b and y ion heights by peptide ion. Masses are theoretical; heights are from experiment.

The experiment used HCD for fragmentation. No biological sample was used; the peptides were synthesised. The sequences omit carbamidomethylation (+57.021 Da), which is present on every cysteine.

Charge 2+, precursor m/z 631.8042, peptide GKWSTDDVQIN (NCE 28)
	133.0608|71 "y1"
	186.1237|18 "b2"
	246.1448|53 "y2"
	372.2030|5 "b3"
	374.2034|7 "y3"
	395.6719|2 "b7^2+"
	445.2061|11 "b8^2+"
	459.2350|6 "b4"
	509.2354|21 "b9^2+"
	560.2827|5 "b5"
	565.7775|8 "b10^2+"
	675.3097|9 "b6"
	790.3366|17 "b7"
	804.3734|2 "y7"
	889.4050|29 "b8"
	1017.4636|100 "b9"
	1077.4847|2 "y9"
	1130.5476|28 "b10"

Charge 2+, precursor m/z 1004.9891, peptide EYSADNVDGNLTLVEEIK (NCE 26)
	147.1128|6 "y1"
	260.1969|10 "y2"
	293.1132|9 "b2"
	380.1452|4 "b3"
	389.2395|9 "y3"
	518.2820|31 "y4"
	566.2093|4 "b5"
	617.3505|23 "y5"
	680.2522|4 "b6"
	730.4345|18 "y6"
	779.3206|10 "b7"
	831.4822|25 "y7"
	858.9362|6 "y16^2+"
	894.3476|5 "b8"
	944.5663|16 "y8"
	1058.6093|9 "y9"
	1115.6306|35 "y10"
	1178.4960|4 "b11"
	1230.6576|100 "y11"
	1279.5437|3 "b12"
	1329.7261|22 "y12"
	1443.7689|20 "y13"
	1491.6962|4 "b14"
	1558.7959|20 "y14"
	1629.8330|9 "y15"
	1716.8650|5 "y16"

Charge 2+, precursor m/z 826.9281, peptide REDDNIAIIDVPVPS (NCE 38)
	203.1026|100 "y2"
	286.1510|1 "b2"
	399.2238|2 "y4"
	401.1779|6 "b3"
	407.6881|5 "b7^2+"
	516.2049|12 "b4"
	630.2478|6 "b5"
	743.3318|7 "b6"
	814.3690|19 "b7"
	927.4531|11 "b8"
	1040.5371|2 "b9"
	1155.5641|42 "b10"
	1254.6324|6 "b11"
	1450.7537|3 "b13"

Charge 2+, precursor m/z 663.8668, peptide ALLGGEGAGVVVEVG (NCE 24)
	175.1077|65 "y2"
	185.1284|42 "b2"
	298.2125|9 "b3"
	304.1503|19 "y3"
	403.2187|14 "y4"
	502.2871|7 "y5"
	541.2980|12 "b6"
	598.3195|5 "b7"
	669.3566|16 "b8"
	825.4465|46 "b10"
	924.5149|82 "b11"
	1023.5833|44 "b12"
	1142.6052|30 "y13"
	1152.6259|100 "b13"

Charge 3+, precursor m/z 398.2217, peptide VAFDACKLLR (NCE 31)
	171.1128|25 "b2"
	175.1190|31 "y1"
	265.1947|2 "y4^2+"
	288.2030|22 "y2"
	345.2100|25 "y5^2+"
	380.7285|57 "y6^2+"
	401.2871|43 "y3"
	438.2420|71 "y7^2+"
	511.7762|93 "y8^2+"
	529.3820|51 "y4"
	547.2948|68 "y9^2+"
	689.4127|61 "y5"
	760.4498|66 "y6"
	875.4767|100 "y7"
	1022.5452|3 "y8"

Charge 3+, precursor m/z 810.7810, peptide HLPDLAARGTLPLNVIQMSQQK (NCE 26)
	147.1128|2 "y1"
	251.1503|55 "b2"
	490.2620|3 "y4"
	621.3025|2 "y5"
	643.3503|1 "y11^2+"
	735.4148|2 "b14^2+"
	749.3610|2 "y6"
	784.9490|2 "b15^2+"
	862.4451|2 "y7"
	928.0145|2 "y17^2+"
	984.5566|6 "y18^2+"
	1042.0701|3 "y19^2+"
	1075.5564|2 "y9"
	1090.5964|100 "y20^2+"
	1145.6426|1 "b11"
	1147.1384|2 "y21^2+"
	1285.6932|2 "y11"

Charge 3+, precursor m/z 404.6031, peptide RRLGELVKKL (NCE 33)
	132.1019|14 "y1"
	157.1084|2 "b2^2+"
	260.1969|13 "y2"
	306.6824|34 "b5^2+"
	313.2095|2 "b2"
	363.2245|27 "b6^2+"
	388.2918|3 "y3"
	412.7587|22 "b7^2+"
	476.8062|100 "b8^2+"
	487.3603|1 "y4"
	540.8536|15 "b9^2+"
	612.3576|4 "b5"
	725.4417|9 "b6"
	824.5101|7 "b7"
	952.6050|2 "b8"

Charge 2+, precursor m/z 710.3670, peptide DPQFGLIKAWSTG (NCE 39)
	177.0870|54 "y2"
	213.0870|64 "b2"
	264.1190|6 "y3"
	341.1456|100 "b3"
	450.1983|6 "y4"
	488.2140|15 "b4"
	545.2354|27 "b5"
	649.3304|43 "y6"
	658.3195|37 "b6"
	762.4145|12 "y7"
	771.4036|13 "b7"
	875.4985|5 "y8"
	899.4985|4 "b8"
	932.5200|12 "y9"
	970.5356|6 "b9"
	1079.5884|5 "y10"

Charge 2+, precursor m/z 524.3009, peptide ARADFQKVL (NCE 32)
	132.1019|3 "y1"
	228.1455|3 "b2"
	231.1703|11 "y2"
	345.1719|2 "b6^2+"
	359.2653|5 "y3"
	409.2194|4 "b7^2+"
	414.2096|31 "b4"
	458.7536|83 "b8^2+"
	561.2780|43 "b5"
	689.3365|100 "b6"
	817.4315|49 "b7"

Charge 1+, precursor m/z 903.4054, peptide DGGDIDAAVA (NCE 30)
	173.0557|8 "b2"
	189.1234|4 "y2"
	230.0771|21 "b3"
	345.1041|100 "b4"
	458.1881|29 "b5"
	573.2151|23 "b6"
	644.2522|32 "b7"
	715.2893|46 "b8"
	814.3577|5 "b9"

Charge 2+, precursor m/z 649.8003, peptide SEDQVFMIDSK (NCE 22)
	147.1128|3 "y1"
	217.0819|46 "b2"
	234.1448|14 "y2"
	332.1089|16 "b3"
	349.1718|36 "y3"
	460.1674|25 "b4"
	462.2558|21 "y4"
	484.2495|2 "y8^2+"
	541.7630|11 "y9^2+"
	559.2358|40 "b5"
	593.2963|30 "y5"
	606.2842|2 "y10^2+"
	706.3043|10 "b6"
	740.3647|100 "y6"
	837.3447|8 "b7"
	839.4332|37 "y7"
	950.4288|12 "b8"
	967.4918|13 "y8"
	1065.4557|7 "b9"
	1082.5187|48 "y9"

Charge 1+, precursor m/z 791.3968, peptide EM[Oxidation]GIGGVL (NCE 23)
	231.1703|1 "y2"
	277.0853|4 "b2"
	334.1067|8 "b3"
	345.2133|6 "y4"
	447.1908|39 "b4"
	458.2973|7 "y5"
	504.2122|12 "b5"
	515.3188|34 "y6"
	561.2337|16 "b6"
	660.3021|100 "b7"
	662.3542|3 "y7"

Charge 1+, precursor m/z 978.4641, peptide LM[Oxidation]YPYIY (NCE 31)
	261.1267|100 "b2"
	295.1652|12 "y2"
	424.1901|39 "b3"
	458.2286|2 "y3"
	521.2429|5 "b4"
	555.2813|22 "y4"
	684.3062|7 "b5"
	718.3447|11 "y5"
	797.3902|3 "b6"

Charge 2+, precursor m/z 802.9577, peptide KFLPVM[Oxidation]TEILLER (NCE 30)
	175.1190|22 "y1"
	276.1707|15 "b2"
	389.2547|73 "b3"
	417.2456|5 "y3"
	530.3297|8 "y4"
	585.3759|10 "b5"
	608.8339|60 "y10^2+"
	643.4138|8 "y5"
	665.3760|52 "y11^2+"
	772.4564|8 "y6"
	873.5040|15 "y7"
	1020.5394|18 "y8"
	1119.6078|8 "y9"
	1216.6606|100 "y10"
	1329.7446|10 "y11"